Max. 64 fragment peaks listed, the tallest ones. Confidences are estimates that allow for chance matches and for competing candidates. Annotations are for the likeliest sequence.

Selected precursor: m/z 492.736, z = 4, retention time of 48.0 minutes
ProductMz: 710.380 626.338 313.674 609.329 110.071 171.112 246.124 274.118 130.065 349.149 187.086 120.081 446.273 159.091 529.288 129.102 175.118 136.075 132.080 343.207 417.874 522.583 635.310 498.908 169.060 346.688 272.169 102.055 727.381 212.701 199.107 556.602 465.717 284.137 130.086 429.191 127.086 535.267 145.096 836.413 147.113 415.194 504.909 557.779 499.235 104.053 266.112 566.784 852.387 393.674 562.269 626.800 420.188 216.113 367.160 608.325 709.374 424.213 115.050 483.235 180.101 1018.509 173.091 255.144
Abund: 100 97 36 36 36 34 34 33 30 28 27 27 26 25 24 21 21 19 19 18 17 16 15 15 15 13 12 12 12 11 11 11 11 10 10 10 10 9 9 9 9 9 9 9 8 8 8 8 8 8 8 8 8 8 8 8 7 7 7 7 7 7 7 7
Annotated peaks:
175.118: y1 +R
272.169: y2 +P
343.207: y3 +A
529.288: y4 +W
626.338: y5 +P
313.674: y5²⁺
727.381: y6 +T
1018.509: y9 +GPH
566.784: y10²⁺ +N
635.310: y11²⁺ +H
504.909: y13³⁺ +GW
562.269: y15³⁺ +TA
255.144: y2-NH3
709.374: y6-H2O
424.213: y7-NH3²⁺
557.779: y10-H2O²⁺
626.800: y11-NH3²⁺
169.060: b2-H2O
266.112: b3-H2O
367.160: b4-H2O
102.055: a1
145.096: internal-TA-CO
171.112: internal-PT-CO
173.091: internal-TA
199.107: internal-PT
284.137: internal-PW
110.071: Imm-H
159.091: Imm-W
Peptide call: EGPTAGWHNGPHTPWAPR - secure, 99%
Elemental formula: C89H122N28O24
Calculated mass: 1966.9187 Da
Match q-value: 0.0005
Residues the ladder does not order: E1-P3, T4-A5, G6-W7, G10-H12

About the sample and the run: The study's record names Mus musculus and Rattus norvegicus. The sample: material: brain plasma membrane-enriched fraction; genotype: TRPC1 knockout; treatment: affinity purification with anti-TRPC1 antibodies (1A+1B); extract: solubilised in ComplexioLyte CL-91. Enzyme used for proteolysis: trypsin.